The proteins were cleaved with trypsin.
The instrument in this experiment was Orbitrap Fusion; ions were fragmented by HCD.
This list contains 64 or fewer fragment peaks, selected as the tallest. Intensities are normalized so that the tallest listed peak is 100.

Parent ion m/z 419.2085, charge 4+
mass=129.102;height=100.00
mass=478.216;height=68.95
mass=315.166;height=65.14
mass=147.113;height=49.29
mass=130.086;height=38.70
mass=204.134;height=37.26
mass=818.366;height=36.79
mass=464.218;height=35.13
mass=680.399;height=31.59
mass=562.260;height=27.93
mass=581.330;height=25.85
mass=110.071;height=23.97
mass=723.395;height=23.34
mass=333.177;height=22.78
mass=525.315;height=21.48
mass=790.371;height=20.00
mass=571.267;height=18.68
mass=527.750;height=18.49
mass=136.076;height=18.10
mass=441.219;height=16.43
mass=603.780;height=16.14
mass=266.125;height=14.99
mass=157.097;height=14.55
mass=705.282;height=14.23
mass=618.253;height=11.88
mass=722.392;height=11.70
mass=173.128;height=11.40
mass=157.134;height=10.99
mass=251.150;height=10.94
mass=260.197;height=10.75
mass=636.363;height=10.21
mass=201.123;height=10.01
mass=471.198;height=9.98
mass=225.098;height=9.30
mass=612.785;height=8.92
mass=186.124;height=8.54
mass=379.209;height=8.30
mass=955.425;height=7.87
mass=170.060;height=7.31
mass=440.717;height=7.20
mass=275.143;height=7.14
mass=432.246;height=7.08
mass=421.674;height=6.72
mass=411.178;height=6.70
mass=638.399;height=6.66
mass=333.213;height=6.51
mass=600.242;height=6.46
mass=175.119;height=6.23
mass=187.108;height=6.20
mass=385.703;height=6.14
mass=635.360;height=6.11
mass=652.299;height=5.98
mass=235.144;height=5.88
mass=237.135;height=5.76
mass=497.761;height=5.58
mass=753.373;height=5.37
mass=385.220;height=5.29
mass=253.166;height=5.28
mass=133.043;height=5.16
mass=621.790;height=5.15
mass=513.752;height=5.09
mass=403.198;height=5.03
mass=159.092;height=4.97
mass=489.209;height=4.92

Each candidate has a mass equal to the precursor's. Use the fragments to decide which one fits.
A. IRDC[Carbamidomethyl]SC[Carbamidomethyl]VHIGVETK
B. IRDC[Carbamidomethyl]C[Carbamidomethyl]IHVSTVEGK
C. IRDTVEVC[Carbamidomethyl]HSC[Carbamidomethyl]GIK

Result: B, IRDC[Carbamidomethyl]C[Carbamidomethyl]IHVSTVEGK.

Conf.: 99%
Labelled peaks:
129.102 → y1-H2O
478.216 → b7²⁺
315.166 → y3-H2O
147.113 → y1
130.086 → y1-NH3
204.134 → y2
818.366 → b6
562.260 → b9-H2O²⁺
110.071 → immonium H
333.177 → y3
790.371 → a6
571.267 → b9²⁺
527.750 → b8²⁺
705.282 → b5
173.128 → int TV-CO
251.150 → int IH
201.123 → int TV
612.785 → b10-H2O²⁺
186.124 → y2-H2O
955.425 → b7
432.246 → y4
187.108 → y2-NH3
237.135 → int HV
385.220 → b3
253.166 → b2-NH3
133.043 → immonium C(cam)
621.790 → b10²⁺